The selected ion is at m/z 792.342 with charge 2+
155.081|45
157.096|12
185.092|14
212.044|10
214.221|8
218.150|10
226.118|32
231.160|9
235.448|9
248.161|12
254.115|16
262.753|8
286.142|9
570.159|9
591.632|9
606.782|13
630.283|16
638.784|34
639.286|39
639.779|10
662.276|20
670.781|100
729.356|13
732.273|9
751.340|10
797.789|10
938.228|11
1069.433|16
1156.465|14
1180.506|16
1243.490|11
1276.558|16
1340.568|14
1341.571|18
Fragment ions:
y2: 248.161
y6: 751.340
y9: 1069.433
y10: 1156.465
y11: 1243.490
y12: 1340.568
y12²⁺: 670.781
y12-CH4SO: 1276.558
y12-CH4SO²⁺: 638.784
y12-NH3²⁺: 662.276
b2-H2O: 155.081
b3-H2O: 226.118
int PS-CO: 157.096
int PS: 185.092
y12-CH4SO²⁺ isotope: 639.286
y12 isotope: 1341.571
Proposed peptides:
1. ATAPSSGNM[Oxidation]M[Oxidation]NQNTK - 0.90
PTMs: oxidation on M9 and oxidation on M10
Molecular formula: C60H102N20O26S2
Calculated mass: 1582.6716 Da
Backbone bonds with an ion: 6 of 14
From protein: Outer membrane protein c (oprC, O66812)
Protein positions: 507-521
Taxon: Aquifex aeolicus
Order taken from the database: A1-A3, G7-M9, M10-N13, T14-K15

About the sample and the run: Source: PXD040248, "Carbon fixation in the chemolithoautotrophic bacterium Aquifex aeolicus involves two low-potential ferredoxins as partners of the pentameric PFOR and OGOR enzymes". Species sampled: Aquifex aeolicus. Shotgun proteomic profiling of the chemolithoautotrophic hyperthermophile Aquifex aeolicus grown on hydrogen, thiosulfate and CO2, to check which carbon fixation enzymes (reverse TCA cycle, putative Wood-Ljungdahl-like pathway) are produced. These two runs are duplicate total-protein extracts prepared with the S-Trap method; there is no experimental contrast. Sample details: strain: VF5; material: cells; medium: SME mineral medium with thiosulfate under H2/CO2; time: late exponential phase; extract: total protein extract (5% SDS), S-Trap digestion. Proteins were proteolysed with trypsin. Setup: Q Exactive, HCD.